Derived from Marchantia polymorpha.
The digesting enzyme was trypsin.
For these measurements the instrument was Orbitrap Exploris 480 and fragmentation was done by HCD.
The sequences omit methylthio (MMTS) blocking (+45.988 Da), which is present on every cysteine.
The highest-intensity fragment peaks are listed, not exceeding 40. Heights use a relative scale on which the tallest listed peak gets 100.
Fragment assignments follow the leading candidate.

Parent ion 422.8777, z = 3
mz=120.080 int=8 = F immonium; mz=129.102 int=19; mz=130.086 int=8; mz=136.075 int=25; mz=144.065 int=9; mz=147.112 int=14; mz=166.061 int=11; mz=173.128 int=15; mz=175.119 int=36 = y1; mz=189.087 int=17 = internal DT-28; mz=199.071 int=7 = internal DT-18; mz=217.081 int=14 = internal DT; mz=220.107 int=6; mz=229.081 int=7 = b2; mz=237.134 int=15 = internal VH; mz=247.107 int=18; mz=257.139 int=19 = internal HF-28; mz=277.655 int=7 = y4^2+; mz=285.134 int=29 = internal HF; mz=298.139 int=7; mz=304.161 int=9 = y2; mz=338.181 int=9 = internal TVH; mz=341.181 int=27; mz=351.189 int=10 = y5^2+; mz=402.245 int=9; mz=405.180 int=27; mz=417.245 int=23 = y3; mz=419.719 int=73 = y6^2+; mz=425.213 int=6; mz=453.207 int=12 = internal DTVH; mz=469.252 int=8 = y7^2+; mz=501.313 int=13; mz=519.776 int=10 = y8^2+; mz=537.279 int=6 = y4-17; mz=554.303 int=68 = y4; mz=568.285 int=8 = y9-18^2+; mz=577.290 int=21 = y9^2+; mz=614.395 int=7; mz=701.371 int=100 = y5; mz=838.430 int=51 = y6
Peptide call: (ac)-ADTVHFHLER [very high]
Cleavages seen: 9 of 9
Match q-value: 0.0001
Protein match: Suppressor of forked domain-containing protein (AXG93_2376s1050, A0A176VF68)
Measured neutral mass: 1265.611 Da
Residues the ladder does not order: none